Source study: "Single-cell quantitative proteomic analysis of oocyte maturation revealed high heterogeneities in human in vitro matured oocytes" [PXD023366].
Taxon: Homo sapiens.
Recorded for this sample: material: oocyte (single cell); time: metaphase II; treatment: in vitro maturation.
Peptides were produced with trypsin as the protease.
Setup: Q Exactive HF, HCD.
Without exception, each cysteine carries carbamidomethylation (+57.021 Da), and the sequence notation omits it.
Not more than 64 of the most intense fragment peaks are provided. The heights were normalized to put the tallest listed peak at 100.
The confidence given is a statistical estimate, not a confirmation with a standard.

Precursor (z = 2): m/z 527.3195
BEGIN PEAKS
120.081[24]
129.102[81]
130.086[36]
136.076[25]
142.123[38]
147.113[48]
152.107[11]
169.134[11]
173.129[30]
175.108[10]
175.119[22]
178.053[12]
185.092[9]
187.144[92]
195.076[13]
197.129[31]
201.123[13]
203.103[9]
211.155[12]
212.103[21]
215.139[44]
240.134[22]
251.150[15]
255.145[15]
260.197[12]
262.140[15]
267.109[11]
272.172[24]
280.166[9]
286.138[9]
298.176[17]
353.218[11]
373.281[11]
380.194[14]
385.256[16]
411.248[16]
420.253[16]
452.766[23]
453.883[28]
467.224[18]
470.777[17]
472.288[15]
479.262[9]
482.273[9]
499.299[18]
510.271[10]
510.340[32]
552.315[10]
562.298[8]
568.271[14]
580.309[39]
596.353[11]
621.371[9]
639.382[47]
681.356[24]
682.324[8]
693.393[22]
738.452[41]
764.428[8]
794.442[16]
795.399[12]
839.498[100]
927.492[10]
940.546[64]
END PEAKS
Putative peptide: ITTVEHLLK (0.99)
PTMs: none | Elemental formula: C48H84N12O14 | Precursor mass error: +1.4 ppm | Share of listed intensity explained: 62% | Source protein: Growth/differentiation factor 9 (GDF9, O60383) | Precursor neutral mass: 1052.624 Da
Interpreted peaks:
BEGIN PEAKS
120.081[24] n/a
129.102[81] y1-H2O+
130.086[36] y1-NH3+
136.076[25] n/a
142.123[38] n/a
147.113[48] y1+
152.107[11] n/a
169.134[11] n/a
173.129[30] internal-TV-CO
175.108[10] internal-TT-CO
175.119[22] n/a
178.053[12] n/a
185.092[9] internal-TT-H2O
187.144[92] a2+
195.076[13] n/a
197.129[31] b2-H2O+
201.123[13] internal-TV
203.103[9] internal-TT
211.155[12] n/a
212.103[21] n/a
215.139[44] b2+
240.134[22] n/a
251.150[15] internal-HL
255.145[15] n/a
260.197[12] y2+
262.140[15] n/a
267.109[11] internal-EH
272.172[24] n/a
280.166[9] n/a
286.138[9] n/a
298.176[17] b3-H2O+
353.218[11] n/a
373.281[11] y3+
380.194[14] internal-EHL
385.256[16] n/a
411.248[16] y7-H2O++
420.253[16] y7++
452.766[23] n/a
453.883[28] n/a
467.224[18] internal-TVEH
470.777[17] y8++
472.288[15] n/a
479.262[9] internal-VEHL
482.273[9] n/a
499.299[18] n/a
510.271[10] n/a
510.340[32] y4+
552.315[10] n/a
562.298[8] n/a
568.271[14] n/a
580.309[39] n/a
596.353[11] n/a
621.371[9] y5-H2O+
639.382[47] y5+
681.356[24] b6+
682.324[8] n/a
693.393[22] n/a
738.452[41] y6+
764.428[8] n/a
794.442[16] b7+
795.399[12] n/a
839.498[100] y7+
927.492[10] n/a
940.546[64] y8+
END PEAKS